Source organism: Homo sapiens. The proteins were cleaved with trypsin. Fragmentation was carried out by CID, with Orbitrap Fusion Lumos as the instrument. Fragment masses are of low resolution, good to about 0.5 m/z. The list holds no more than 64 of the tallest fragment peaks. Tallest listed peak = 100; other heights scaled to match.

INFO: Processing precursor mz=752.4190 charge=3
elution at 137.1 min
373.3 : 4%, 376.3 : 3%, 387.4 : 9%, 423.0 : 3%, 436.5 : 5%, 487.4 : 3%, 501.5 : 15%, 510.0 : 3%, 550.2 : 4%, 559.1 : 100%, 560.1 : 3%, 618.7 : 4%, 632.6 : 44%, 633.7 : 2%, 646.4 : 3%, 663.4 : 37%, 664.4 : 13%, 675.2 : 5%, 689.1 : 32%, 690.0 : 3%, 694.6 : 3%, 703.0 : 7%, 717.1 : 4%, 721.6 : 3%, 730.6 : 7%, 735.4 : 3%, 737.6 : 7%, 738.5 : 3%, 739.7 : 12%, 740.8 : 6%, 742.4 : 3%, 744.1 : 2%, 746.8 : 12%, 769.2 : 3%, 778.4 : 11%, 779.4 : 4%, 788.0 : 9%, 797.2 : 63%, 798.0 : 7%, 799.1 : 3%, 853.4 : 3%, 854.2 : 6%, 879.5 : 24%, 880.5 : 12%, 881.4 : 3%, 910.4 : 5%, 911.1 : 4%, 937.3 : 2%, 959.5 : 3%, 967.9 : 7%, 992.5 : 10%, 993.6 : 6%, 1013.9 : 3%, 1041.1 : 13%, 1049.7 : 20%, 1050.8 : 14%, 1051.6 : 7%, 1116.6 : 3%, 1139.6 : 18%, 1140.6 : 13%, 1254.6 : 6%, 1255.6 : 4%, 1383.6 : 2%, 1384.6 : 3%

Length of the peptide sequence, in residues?
Its length is 15 residues.

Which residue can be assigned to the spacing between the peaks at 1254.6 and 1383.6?
The difference is 129.0, which corresponds to glutamate (E), residue mass 129.0.

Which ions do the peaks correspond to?
y5 = 663.4, y6 = 778.4, y7 = 879.5, y8 = 992.5, y9 = 1139.6, y10 = 1254.6, y11 = 1383.6, b3^2 = 387.4, b5^2 = 501.5, b6 = 1116.6, b6^2 = 559.1, b7^2 = 632.6, b8^2 = 689.1, b9^2 = 739.7, b10^2 = 797.2, b11^2 = 853.4, b14^2 = 1041.1, y5-17 = 646.4, b10-18^2 = 788.0, prec-18^3 = 746.8, y5+i = 664.4, y6+i = 779.4, y7+i = 880.5, y8+i = 993.6, y9+i = 1140.6, y10+i = 1255.6

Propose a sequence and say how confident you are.
[+229.1629]-K[+229.1629]VSVEDFLTDLNNFR
Confidence: very strong

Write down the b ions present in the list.
b3, b5, b6, b7, b8, b9, b10, b11 and b14.